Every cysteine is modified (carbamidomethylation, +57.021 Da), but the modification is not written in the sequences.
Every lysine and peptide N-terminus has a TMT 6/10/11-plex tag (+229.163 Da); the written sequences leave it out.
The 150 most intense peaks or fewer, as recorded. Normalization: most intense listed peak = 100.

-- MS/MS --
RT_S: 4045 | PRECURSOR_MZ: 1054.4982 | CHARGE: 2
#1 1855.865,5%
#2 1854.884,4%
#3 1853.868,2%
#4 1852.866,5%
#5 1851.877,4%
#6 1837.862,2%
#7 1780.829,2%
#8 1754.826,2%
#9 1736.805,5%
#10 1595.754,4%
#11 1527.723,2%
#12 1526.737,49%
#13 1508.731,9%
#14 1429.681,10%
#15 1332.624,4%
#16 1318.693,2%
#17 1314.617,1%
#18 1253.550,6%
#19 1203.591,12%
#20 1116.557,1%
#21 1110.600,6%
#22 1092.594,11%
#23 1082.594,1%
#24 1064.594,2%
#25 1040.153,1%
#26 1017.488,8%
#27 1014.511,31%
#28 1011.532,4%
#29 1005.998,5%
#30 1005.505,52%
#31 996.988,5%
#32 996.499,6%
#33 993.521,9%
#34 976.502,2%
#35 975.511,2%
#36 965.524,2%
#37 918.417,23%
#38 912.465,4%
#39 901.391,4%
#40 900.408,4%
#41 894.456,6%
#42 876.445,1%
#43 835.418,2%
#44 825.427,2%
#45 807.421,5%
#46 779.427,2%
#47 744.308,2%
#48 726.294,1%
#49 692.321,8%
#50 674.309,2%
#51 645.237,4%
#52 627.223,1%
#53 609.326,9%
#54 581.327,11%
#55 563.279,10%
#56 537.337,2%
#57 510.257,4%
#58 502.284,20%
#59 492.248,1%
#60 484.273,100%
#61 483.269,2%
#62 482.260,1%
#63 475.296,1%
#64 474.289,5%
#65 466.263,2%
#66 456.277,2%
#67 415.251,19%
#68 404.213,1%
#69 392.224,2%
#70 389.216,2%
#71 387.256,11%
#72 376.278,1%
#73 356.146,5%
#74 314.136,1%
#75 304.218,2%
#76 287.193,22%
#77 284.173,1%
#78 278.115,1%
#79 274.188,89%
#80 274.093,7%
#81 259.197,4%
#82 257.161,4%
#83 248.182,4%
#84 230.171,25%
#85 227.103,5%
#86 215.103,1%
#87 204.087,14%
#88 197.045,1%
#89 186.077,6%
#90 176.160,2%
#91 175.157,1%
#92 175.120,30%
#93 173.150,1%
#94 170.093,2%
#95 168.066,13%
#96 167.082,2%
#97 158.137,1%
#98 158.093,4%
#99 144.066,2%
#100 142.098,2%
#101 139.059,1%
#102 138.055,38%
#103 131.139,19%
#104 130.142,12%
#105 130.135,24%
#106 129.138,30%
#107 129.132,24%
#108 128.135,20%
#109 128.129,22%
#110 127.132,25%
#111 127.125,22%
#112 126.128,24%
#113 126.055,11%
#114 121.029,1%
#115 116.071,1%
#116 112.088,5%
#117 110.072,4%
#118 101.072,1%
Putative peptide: GQS[Phospho]PPESVVPEESSDVR - very strong, 99%
Modifications: phosphorylation on S3 | Elemental formula: C82[13C]4H140N22[15N]O36P | Calculated mass: 2106.9673 Da | Precursor mass error: +6.9 ppm | Intensity explained: 75% | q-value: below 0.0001 | Organism: Mus musculus | Neutral mass: 2106.982 Da | Order not shown by the fragments: P10-E11
Fragment assignments: 101.072 is imm Q, 112.088 is imm R-NH3, 126.128 is tag reporter, 127.125 is tag reporter, 127.132 is tag reporter, 128.129 is tag reporter, 128.135 is tag reporter, 129.132 is tag reporter, 129.138 is tag reporter, 130.135 is tag reporter, 130.142 is tag reporter, 131.139 is tag reporter, 158.093 is y1-NH3, 175.120 is y1, 215.103 is internal DV, 227.103 is internal PE, 230.171 is tag ion, 257.161 is y2-NH3, 259.197 is a1, 274.188 is y2, 287.193 is b1, 314.136 is internal PES, 356.146 is internal PEE, 387.256 is a2, 389.216 is y3, 415.251 is b2, 484.273 is b3-H3PO4, 510.257 is internal PPESV, 563.279 is y5, 581.327 is b4-H3PO4, 609.326 is internal PPESVV, 645.237 is internal PEESSD, 674.309 is y6-H2O, 692.321 is y6, 807.421 is b6-H3PO4, 894.456 is b7-H3PO4, 900.408 is y8-H2O, 901.391 is y8-NH3, 918.417 is y8, 993.521 is b8-H3PO4, 1005.505 is prec-H3PO4²⁺, 1005.998 is prec-H3PO4²⁺+i, 1017.488 is y9, 1092.594 is b9-H3PO4, 1116.557 is y10, 1203.591 is y11, 1314.617 is y12-H2O, 1318.693 is b11-H3PO4, 1332.624 is y12, 1429.681 is y13, 1508.731 is y14-H2O, 1526.737 is y14, 1595.754 is y15-H3PO4

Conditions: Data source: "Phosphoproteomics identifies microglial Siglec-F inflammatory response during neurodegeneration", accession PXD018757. Sample origin: Mus musculus. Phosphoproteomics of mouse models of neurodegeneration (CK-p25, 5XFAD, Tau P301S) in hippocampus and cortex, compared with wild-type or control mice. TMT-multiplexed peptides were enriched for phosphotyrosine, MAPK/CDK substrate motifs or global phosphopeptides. Sample details: method: TMT labelled, phosphopeptide enrichment, LC-MS/MS. Proteins were proteolysed with trypsin. Fragmentation used: HCD.